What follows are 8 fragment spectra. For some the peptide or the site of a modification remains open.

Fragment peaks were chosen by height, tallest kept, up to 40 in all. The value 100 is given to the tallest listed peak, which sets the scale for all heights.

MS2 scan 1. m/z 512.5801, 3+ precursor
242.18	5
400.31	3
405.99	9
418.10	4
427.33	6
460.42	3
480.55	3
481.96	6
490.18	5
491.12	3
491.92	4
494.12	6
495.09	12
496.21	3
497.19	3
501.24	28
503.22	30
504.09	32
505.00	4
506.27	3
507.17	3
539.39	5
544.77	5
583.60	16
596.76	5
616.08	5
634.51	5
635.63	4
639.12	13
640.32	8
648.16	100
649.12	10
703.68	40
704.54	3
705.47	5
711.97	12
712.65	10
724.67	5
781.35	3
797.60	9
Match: LQEGELADEEM[Oxidation]KK
ID confidence: tentative
Explained peaks: {"y11(2+)": 648.16, "y10(2+)": 583.60, "y11-H2O(2+) or y11-NH3(2+)": 639.12, "y12(2+)": 711.97, "b2": 242.18}

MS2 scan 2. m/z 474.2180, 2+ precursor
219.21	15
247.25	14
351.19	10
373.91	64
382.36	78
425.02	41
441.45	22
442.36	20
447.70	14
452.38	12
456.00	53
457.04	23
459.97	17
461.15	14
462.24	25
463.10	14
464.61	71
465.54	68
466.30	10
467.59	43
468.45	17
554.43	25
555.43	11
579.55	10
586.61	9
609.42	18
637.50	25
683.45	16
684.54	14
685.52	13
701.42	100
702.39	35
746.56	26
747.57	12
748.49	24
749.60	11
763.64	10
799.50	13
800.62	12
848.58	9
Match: VFM[Oxidation]EYSR
ID confidence: fair
Explained peaks: {"y5": 701.42, "y6(2+) or y3": 425.02, "y5 isotope": 702.39, "y4": 554.43, "y5-H2O": 683.45, "a2": 219.21, "b2": 247.25, "y4 isotope": 555.43, "y6": 848.58}

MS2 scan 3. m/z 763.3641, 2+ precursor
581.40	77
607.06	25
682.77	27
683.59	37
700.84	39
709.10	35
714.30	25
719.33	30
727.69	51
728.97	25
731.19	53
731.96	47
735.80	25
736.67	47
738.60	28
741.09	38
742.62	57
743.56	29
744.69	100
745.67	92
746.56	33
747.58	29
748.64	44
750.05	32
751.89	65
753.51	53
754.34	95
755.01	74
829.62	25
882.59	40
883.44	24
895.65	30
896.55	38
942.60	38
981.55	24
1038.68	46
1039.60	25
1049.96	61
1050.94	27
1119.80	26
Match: no reliable match

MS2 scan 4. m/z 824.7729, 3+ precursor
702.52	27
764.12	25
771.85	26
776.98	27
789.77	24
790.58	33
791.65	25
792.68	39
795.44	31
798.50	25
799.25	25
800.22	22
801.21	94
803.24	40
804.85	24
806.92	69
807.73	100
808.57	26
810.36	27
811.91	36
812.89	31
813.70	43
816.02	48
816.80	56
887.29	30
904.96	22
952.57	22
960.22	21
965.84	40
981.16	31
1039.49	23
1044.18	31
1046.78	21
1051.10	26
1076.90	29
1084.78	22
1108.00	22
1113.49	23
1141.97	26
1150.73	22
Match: not identified

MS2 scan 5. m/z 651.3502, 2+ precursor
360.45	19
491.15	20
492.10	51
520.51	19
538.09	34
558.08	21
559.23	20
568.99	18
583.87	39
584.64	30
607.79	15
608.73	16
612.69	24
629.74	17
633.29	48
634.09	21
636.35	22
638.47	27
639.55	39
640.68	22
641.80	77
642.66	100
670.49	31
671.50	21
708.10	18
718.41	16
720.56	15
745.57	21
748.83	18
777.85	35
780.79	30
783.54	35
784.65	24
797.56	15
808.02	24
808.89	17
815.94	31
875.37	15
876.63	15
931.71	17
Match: unidentified

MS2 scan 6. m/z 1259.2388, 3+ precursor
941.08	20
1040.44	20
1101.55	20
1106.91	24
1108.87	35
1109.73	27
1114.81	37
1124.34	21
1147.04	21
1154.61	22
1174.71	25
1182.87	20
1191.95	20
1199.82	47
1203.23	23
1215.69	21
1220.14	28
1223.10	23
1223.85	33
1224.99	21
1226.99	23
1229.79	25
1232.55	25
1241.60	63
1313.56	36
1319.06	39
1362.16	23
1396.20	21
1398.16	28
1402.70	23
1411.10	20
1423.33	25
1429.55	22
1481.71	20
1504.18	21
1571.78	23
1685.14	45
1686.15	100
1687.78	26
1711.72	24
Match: no reliable match

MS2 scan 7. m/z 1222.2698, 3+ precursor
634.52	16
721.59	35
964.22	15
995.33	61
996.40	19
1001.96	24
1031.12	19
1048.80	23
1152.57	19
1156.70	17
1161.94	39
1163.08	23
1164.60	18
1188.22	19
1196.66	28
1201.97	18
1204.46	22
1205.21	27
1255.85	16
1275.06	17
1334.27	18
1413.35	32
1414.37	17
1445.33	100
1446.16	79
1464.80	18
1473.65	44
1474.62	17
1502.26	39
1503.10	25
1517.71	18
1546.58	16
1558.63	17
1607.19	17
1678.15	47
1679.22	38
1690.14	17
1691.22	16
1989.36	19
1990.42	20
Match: unknown

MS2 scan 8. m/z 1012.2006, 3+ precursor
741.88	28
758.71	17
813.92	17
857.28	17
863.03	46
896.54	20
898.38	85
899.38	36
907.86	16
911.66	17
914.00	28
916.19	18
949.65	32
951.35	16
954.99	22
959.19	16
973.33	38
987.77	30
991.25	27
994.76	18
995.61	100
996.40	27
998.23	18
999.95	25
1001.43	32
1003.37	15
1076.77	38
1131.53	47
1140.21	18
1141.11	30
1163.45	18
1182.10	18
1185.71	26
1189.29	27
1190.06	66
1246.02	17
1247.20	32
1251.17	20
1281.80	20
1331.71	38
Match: none found

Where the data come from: Source species: Selaginella moellendorffii. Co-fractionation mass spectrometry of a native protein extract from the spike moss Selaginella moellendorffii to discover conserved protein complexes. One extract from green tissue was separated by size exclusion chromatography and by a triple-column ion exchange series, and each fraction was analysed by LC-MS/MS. Digestion was done with trypsin. Analysis was carried out on Orbitrap Fusion Lumos. Fragment m/z values are accurate only to about 0.5.